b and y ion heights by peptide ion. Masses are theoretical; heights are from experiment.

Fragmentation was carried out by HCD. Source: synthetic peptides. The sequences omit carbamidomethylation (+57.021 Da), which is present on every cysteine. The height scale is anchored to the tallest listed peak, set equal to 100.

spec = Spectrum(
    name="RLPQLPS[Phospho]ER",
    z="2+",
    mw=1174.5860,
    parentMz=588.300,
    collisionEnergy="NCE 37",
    peaks=[(175.119,100,"y1"),(270.192,36,"b2"),(304.162,23,"y2"),(341.152,8,"y5 2+"),(495.304,32,"b4"),(608.388,71,"b5")]
)

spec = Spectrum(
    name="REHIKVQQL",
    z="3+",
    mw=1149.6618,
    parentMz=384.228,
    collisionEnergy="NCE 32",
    peaks=[(132.102,27,"y1"),(212.109,17,"b3 2+"),(268.651,4,"b4 2+"),(286.151,24,"b2"),(332.698,16,"b5 2+"),(382.232,19,"b6 2+"),(388.219,47,"y3"),(423.210,100,"b3"),(446.262,8,"b7 2+"),(510.291,3,"b8 2+"),(536.294,84,"b4"),(615.382,3,"y5"),(664.389,15,"b5"),(763.457,4,"b6")]
)

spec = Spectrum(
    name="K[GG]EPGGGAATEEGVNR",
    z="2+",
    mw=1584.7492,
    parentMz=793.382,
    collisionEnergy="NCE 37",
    peaks=[(175.119,6,"y1"),(289.162,3,"y2"),(372.188,9,"b2"),(445.252,12,"y4"),(574.294,10,"y5"),(607.792,15,"y13 2+"),(703.337,7,"y6"),(804.385,14,"y7"),(875.422,12,"y8"),(946.459,5,"y9"),(1003.480,6,"y10"),(1060.502,14,"y11"),(1117.523,26,"y12"),(1214.576,100,"y13"),(1343.619,4,"y14")]
)

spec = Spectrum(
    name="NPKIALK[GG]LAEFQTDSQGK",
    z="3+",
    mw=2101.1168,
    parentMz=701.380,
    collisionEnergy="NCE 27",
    peaks=[(147.113,6,"y1"),(204.134,22,"y2"),(212.103,10,"b2"),(332.193,6,"y3"),(340.198,22,"b3"),(419.225,32,"y4"),(440.274,27,"b7 2+"),(455.717,9,"y8 2+"),(496.816,24,"b8 2+"),(520.238,7,"y9 2+"),(524.319,29,"b5"),(532.335,28,"b9 2+"),(534.252,25,"y5"),(555.757,5,"y10 2+"),(596.856,25,"b10 2+"),(612.299,4,"y11 2+"),(635.299,71,"y6"),(637.403,47,"b6"),(670.390,17,"b11 2+"),(733.368,16,"y12 2+"),(734.420,10,"b12 2+"),(763.358,100,"y7"),(784.943,4,"b13 2+"),(789.910,9,"y13 2+"),(825.428,11,"y14 2+"),(842.457,7,"b14 2+"),(879.541,17,"b7"),(881.970,9,"y15 2+"),(910.427,65,"y8"),(946.018,7,"y16 2+"),(992.625,6,"b8"),(1039.469,54,"y9"),(1063.662,4,"b9"),(1110.506,54,"y10"),(1192.705,3,"b10"),(1223.590,20,"y11")]
)